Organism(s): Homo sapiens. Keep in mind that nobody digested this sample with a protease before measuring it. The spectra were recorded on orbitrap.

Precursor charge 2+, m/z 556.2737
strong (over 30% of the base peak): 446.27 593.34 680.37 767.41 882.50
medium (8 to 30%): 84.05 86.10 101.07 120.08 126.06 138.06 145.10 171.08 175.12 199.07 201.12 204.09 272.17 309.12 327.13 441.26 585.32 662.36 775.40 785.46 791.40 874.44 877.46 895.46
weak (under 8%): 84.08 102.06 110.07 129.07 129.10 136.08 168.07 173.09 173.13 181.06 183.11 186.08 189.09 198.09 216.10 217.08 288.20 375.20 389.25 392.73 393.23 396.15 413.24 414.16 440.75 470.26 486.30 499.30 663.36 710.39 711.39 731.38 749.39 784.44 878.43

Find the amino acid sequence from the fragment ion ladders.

The precursor, m/z 556.2737 with charge state 2+, has neutral mass 1110.533 Da.

Reading the y ions from the C-terminus, with water plus a proton (19.018) as the start:
y1 175.12: +156.10 = R
y2 288.20: +113.08 = L/I
y3 389.25: +101.05 = T
y4 446.27: +57.02 = G
y5 593.34: +147.07 = F
y6 680.37: +87.03 = S
y7 767.41: +87.04 = S
y8 895.46: +128.05 = Q
What remains between the final y ion and the whole peptide (MH+)? 216.08 = a gap, perhaps C + L/I, or D + T, or E + S

The steps fix <gap 216.08>QSSFGTLR, where a mass stands for residues that they leave open. Each L may be isoleucine.

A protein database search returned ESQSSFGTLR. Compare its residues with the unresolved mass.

Gap 216.08 -> ES (216.075)
Its calculated mass is 1110.531 Da, and the precursor gives 1110.533.

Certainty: almost certain, 99%
Explained peaks: y7 (767.41) | y6 (680.37) | y5 (593.34) | y4 (446.27) | immonium Q (101.07) | immonium F (120.08) | y1 (175.12) | y8-H2O (877.46) | b3-H2O (327.13) | immonium E-H2O (84.05) | b2-H2O (199.07) | y6-H2O (662.36) | y8 (895.46) | immonium L/I (86.10) | internal SQ (216.10) | internal SQ-H2O (198.09) | a2 (189.09) | y8-NH3 (878.43) | a1 (102.06) | y2 (288.20) | y7-H2O (749.39) | b4-H2O (414.16) | y6-NH3 (663.36) | y3 (389.25) | y7-H2O++ (375.20) | b2 (217.08)